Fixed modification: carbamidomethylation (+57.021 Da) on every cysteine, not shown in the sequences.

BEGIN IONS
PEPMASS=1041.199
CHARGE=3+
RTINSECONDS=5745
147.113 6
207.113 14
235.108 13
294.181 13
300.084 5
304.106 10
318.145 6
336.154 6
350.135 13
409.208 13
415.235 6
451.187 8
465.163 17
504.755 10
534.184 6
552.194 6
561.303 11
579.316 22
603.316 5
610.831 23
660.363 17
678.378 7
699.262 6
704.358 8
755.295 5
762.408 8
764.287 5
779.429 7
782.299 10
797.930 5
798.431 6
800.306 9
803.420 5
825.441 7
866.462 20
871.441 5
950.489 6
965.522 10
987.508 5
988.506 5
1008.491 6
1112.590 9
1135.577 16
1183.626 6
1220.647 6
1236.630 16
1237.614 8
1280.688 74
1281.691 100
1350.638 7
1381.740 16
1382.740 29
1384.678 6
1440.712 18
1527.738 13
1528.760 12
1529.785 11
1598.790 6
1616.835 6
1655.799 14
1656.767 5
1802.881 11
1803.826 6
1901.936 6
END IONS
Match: [Acetyl]-ATQQRPFHLVVFGASGFTGQFVTEEVAR 0.99
Explained intensity: 29% | Bonds covered: 15 of 27 | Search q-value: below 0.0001 | Neutral mass: 3120.575 Da | Order taken from the database: A1-F7, G16-F17, G19-Q20, E24-R28
Assignments: 504.755 = b8++, 561.303 = b9++, 603.316 = y5, 610.831 = b10++, 660.363 = b11++, 704.358 = y6, 762.408 = b13++, 797.930 = b14++, 798.431 = b14++ isotope, 803.420 = y7, 871.441 = b7, 950.489 = y8, 1008.491 = b8, 1135.577 = y10, 1220.647 = b10, 1236.630 = y11, 1440.712 = y13, 1527.738 = y14, 1598.790 = y15, 1655.799 = y16, 1802.881 = y17, 1901.936 = y18
Likely also present: YADDSFTPAFVSTVGIDFK/2 at m/z 1040.50, with 147.113 = y1, 235.108 = b2, 294.181 = y2, 350.135 = b3, 409.208 = y3, 465.163 = b4, 552.194 = b5, 579.316 = y5, 678.378 = y6, 699.262 = b6, 779.429 = y7, 800.306 = b7, 866.462 = y8, 1280.688 = y12, 1381.740 = y13

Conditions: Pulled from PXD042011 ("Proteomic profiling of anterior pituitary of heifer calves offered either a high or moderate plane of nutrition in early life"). The biological material was derived from Bos taurus. Cleavage enzyme: trypsin. Acquisition: HCD on Q Exactive HF.